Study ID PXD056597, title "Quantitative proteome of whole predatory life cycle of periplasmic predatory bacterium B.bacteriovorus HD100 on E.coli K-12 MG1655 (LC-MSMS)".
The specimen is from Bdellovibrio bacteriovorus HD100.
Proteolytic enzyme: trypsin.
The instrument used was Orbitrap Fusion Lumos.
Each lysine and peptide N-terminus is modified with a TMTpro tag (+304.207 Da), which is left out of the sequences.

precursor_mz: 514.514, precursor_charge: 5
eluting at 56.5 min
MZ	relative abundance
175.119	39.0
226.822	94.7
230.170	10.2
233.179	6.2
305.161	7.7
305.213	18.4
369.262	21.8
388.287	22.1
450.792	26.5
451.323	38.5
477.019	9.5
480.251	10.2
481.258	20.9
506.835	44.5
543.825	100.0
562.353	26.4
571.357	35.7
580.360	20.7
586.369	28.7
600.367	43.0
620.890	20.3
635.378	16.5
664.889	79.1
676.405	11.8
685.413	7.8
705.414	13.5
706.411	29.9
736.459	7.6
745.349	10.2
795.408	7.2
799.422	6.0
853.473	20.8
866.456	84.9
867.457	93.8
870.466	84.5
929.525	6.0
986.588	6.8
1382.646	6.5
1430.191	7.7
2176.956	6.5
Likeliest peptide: KYEGLEVEKEK
Confidence: very strong, 99%
Next best: n/a
Formula: C92[13C]28H198N18[15N]8O33; Monoisotopic mass: 2567.5317 Da; Bonds covered: 9 of 10; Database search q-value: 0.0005; Protein: Trigger factor (tig, Q6MH01); Location: 119-129; Protein's organism: Bdellovibrio bacteriovorus; Neutral mass: 2567.534 Da
What each peak is: {"305.213": "tag ion", "369.262": "b1^2+", "450.792": "b2^2+", "451.323": "y1", "506.835": "y3^2+", "543.825": "b4^2+", "562.353": "y2-18", "571.357": "y4^2+", "580.360": "y2", "600.367": "b5^2+", "620.890": "y5^2+", "664.889": "b6^2+", "676.405": "y6-18^2+", "685.413": "y6^2+", "705.414": "b7-18^2+", "986.588": "b9-17^2+"}